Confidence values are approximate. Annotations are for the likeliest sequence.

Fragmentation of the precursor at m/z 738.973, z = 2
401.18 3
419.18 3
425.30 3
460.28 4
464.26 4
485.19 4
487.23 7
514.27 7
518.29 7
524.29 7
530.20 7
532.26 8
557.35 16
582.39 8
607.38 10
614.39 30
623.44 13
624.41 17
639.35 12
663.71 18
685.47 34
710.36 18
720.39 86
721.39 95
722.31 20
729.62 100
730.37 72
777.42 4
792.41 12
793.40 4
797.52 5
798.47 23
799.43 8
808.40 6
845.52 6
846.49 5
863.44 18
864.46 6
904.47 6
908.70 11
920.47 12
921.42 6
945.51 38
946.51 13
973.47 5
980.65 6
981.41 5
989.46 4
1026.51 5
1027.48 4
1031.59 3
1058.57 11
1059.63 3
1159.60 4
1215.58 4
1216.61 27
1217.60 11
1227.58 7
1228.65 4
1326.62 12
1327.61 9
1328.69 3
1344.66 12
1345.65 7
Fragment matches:
401.18: b4-H2O
419.18: b4
460.28: y4
514.27: b5-H2O
532.26: b5
557.35: y5
614.39: y6
685.47: y7
729.62: parent-H2O^2
792.41: b7
793.40: b7 iso1
798.47: y8
799.43: y8 iso1
845.52: b8-H2O
863.44: b8
864.46: b8 iso1
920.47: b9
921.42: b9 iso1
945.51: y9
946.51: y9 iso1
1058.57: y10
1059.63: y10 iso1
1159.60: y11
1216.61: y12
1217.60: y12 iso1
1227.58: b12
1228.65: b12 iso1
1326.62: b13
1327.61: b13 iso1
1344.66: y13
1345.65: y13 iso1
Best hit: K(+4)QGTIFLAGPPLVK(+4) [99%]
Explained intensity: 49%
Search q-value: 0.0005
Source protein: Methylcrotonoyl-CoA carboxylase beta chain, mitochondrial (MCCC2, Q9HCC0)
Precursor neutral mass: 1475.931 Da
Stretches of unproven order: P11-L12

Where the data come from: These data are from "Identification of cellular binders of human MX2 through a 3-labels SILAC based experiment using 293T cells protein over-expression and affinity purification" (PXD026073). Sample organism: Homo sapiens. The sample: strain: 293T; material: cell lysate; extract: streptavidin affinity purification. Proteins were subjected to digestion with trypsin. The data come from LTQ Orbitrap Velos. Fragments were measured at unit resolution, so match them within 0.5 m/z.